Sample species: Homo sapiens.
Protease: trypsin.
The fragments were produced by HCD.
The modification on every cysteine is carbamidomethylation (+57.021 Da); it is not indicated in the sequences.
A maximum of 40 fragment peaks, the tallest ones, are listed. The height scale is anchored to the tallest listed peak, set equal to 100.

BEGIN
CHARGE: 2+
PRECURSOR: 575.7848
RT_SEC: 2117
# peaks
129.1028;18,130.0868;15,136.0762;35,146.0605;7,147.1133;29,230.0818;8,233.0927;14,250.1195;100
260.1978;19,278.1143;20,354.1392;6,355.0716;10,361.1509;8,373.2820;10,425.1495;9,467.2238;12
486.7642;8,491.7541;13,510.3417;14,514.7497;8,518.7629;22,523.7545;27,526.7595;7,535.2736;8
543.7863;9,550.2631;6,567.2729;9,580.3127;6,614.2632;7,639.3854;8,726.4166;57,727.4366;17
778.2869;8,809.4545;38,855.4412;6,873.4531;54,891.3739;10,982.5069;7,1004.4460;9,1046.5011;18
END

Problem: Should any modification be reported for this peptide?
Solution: Yes; oxidation on M3.

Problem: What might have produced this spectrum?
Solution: NYM(ox)SEHLLK - almost certain

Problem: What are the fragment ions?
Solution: y1-18 = 129.1028 | y1-17 = 130.0868 | imm(Y) = 136.0762 | y1 = 147.1133 | a2 = 250.1195 | y2 = 260.1978 | b2 = 278.1143 | internal SEH = 354.1392 | b3-64 = 361.1509 | y3 = 373.2820 | b3 = 425.1495 | internal SEHL = 467.2238 | y8-64^2 = 486.7642 | y4 = 510.3417 | y8^2 = 518.7629 | precursor-64^2 = 543.7863 | precursor-17^2 = 567.2729 | y5 = 639.3854 | y6 = 726.4166 | b6 = 778.2869 | y7-64 = 809.4545 | y7-18 = 855.4412 | y7 = 873.4531 | b7 = 891.3739 | b8 = 1004.4460

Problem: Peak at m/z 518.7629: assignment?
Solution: The identity of the m/z 518.7629 peak is y8^2: the last 8 residues (YMSEHLLK), charge 2+.